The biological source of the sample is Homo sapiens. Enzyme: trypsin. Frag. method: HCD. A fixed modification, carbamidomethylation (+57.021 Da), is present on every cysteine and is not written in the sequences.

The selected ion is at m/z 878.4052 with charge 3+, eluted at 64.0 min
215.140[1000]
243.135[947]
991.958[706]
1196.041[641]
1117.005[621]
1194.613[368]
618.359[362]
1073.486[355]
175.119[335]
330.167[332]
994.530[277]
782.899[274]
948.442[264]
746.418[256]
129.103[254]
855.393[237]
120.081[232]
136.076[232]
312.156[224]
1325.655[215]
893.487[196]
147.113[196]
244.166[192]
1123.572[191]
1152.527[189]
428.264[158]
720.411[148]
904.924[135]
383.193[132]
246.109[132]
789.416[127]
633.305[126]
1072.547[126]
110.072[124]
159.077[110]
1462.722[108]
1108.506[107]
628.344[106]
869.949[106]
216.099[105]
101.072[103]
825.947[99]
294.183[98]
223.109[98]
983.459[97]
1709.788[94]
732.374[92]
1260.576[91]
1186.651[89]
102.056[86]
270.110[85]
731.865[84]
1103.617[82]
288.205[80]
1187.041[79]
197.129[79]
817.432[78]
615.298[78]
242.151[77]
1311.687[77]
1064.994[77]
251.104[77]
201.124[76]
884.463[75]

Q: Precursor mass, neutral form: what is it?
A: It is 2632.194 Da, since (m/z − 1.00728) × 3 gives that value.

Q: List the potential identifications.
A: LESASYSSVCSHMAETFQGSTVVR
Assignment confidence: almost certain, 99%

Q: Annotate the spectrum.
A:
101.07 → immonium Q
102.06 → immonium E
110.07 → immonium H
120.08 → immonium F
136.08 → immonium Y
159.08 → int SA
175.12 → y1
201.12 → int TV
215.14 → a2
223.11 → int SY-CO
243.14 → b2
246.11 → int SAS
251.10 → int SY
312.16 → b3-H2O
330.17 → b3
383.19 → b4-H2O
618.36 → y6
731.87 → y13^2
732.37 → y13^2+i
746.42 → y7
855.39 → y15^2
893.49 → y8
904.92 → y16^2
948.44 → y17^2
991.96 → y18^2
994.53 → y9
1073.49 → y19^2
1117.01 → y20^2
1123.57 → y10
1152.53 → y21^2
1187.04 → y22-H2O^2
1194.61 → y11
1196.04 → y22^2
1325.66 → y12
1462.72 → y13
1709.79 → y15

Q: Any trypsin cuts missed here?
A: No missed sites.

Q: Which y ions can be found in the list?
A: y1, y6, y7, y8, y9, y10, y11, y12, y13, y15, y16, y17, y18, y19, y20, y21 and y22.